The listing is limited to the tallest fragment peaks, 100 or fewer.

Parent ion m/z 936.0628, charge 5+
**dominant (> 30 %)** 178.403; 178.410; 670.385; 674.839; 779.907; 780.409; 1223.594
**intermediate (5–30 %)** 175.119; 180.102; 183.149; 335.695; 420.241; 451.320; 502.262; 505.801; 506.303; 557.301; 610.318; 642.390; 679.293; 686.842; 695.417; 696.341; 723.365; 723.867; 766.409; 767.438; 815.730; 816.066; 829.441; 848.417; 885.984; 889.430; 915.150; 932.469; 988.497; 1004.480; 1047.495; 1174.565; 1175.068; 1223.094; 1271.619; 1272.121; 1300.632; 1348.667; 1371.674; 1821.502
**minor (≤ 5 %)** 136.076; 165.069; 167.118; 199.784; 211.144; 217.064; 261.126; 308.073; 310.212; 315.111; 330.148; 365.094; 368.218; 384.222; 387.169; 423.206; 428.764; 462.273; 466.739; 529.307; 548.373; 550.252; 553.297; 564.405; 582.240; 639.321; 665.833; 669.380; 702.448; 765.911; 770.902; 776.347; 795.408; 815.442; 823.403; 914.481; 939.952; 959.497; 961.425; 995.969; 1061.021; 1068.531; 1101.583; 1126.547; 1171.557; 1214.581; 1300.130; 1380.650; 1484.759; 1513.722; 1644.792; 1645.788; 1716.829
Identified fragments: Y immonium (136.076), y1 (175.119), internal-LP-CO (183.149), internal-LP (211.144), internal-LM[Oxidation] (261.126), internal-M[Oxidation]C[Carbamidomethyl] (308.073), internal-PLV (310.212), internal-C[Carbamidomethyl]GP (315.111), b3^2 (335.695), internal-M[Oxidation]C[Carbamidomethyl]G (365.094), b4^2 (384.222), b1 (420.241), internal-PPPM (423.206), y8^2 (466.739), y4 (502.262), a2 (529.307), internal-PPPEE (550.252), b2 (557.301), internal-PPEEE (582.240), b8^2 (610.318), y5 (639.321), a3 (642.390), b9-H2O^2 (665.833), b3 (670.385), b9^2 (674.839), internal-PPPEEE (679.293), y6 (696.341), b10^2 (723.365), b10^2 M+1 (723.867), b4 (767.438), b11-H2O^2 (770.902), b11^2 (779.907), b11^2 M+1 (780.409), y7 (795.408), y21^3 (815.730), y21^3 M+1 (816.066), b12^2 (829.441), b13^2 (885.984), y8 (932.469), y16^2 (939.952), b14^2 (959.497), y9 (1047.495), y20^2 (1174.565), y21-NH3^2 (1214.581), y21^2 (1223.094), y22^2 (1271.619), y22^2 M+1 (1272.121), y23^2 (1300.130), b9 (1348.667), y12 (1371.674), y13 (1484.759), y14 (1644.792), y14 M+1 (1645.788)
Assignment: [TMTpro]-DHLPPPEEEPLVLM[Oxidation]C[Carbamidomethyl]GPPPMIQYAC[Carbamidomethyl]LPNLDHVGHPTER [0.99]
Modified residues: a TMTpro tag on the N-terminus, oxidation on M14, carbamidomethylation on C15 and carbamidomethylation on C25
Theoretical neutral mass: 4675.2656 Da
Error: +2.6 ppm
Share of listed intensity explained: 59%
Backbone bonds with an ion: 26 of 37
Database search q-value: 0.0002
Precursor neutral mass: 4675.278 Da
Order taken from the database: P5-E8, P19-Q22, Y23-A24, P27-L29, P35-E37

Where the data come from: The material is from Homo sapiens. Digestion was done with trypsin. Acquisition details: instrument Orbitrap Fusion Lumos, fragmentation HCD.